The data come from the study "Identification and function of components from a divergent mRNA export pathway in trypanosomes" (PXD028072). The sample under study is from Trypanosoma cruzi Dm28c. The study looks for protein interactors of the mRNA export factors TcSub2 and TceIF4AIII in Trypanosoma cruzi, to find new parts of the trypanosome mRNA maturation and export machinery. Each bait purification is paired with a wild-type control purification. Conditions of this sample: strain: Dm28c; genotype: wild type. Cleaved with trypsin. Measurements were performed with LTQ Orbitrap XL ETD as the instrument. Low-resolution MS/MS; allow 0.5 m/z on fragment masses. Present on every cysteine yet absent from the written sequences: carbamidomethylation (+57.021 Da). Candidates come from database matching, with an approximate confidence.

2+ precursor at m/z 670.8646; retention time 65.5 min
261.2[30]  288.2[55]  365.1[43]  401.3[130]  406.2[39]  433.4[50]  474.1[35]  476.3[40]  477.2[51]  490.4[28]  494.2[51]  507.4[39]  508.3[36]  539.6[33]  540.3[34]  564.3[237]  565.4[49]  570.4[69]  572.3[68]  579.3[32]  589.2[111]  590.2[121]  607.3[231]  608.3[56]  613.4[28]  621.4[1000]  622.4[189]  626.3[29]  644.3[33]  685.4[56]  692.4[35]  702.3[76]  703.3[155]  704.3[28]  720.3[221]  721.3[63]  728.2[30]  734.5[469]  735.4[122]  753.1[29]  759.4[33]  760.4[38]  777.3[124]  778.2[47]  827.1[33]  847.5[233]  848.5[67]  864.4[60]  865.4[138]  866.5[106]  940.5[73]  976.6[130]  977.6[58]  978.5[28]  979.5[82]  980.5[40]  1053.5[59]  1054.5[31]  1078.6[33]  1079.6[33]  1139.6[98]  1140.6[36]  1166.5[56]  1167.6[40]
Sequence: SNYELIGYLLR
ID confidence: 99%
Mods: none | Formula: C62H97N15O18 | Precursor error: +0.8 ppm | Bond coverage: 9 of 10 | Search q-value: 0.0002 | Organism: Trypanosoma cruzi | Residues the ladder does not order: S1-N2
Matched peaks:
  621.4 y5+
  734.5 y6+
  564.3 y4+
  847.5 y7+
  607.3 b5+
  720.3 b6+
  622.4 y5+ isotope
  703.3 b6-NH3+
  401.3 y3+
  976.6 y8+
  777.3 b7+
  735.4 y6+ isotope
  590.2 b5-NH3+
  589.2 b5-H2O+
  1139.6 y9+
  702.3 b6-H2O+
  940.5 b8+
  570.4 y9++
  848.5 y7+ isotope
  721.3 b6+ isotope
  1053.5 b9+
  977.6 y8+ isotope
  608.3 b5+ isotope
  1166.5 b10+
  288.2 y2+
  477.2 b4-NH3+
  494.2 b4+
  565.4 y4+ isotope
  778.2 b7+ isotope
  365.1 b3+
  1167.6 b10+ isotope
  760.4 b7-NH3+
  1140.6 y9+ isotope
  759.4 b7-H2O+
  579.3 a5+
  1054.5 b9+ isotope
  704.3 b6-NH3+ isotope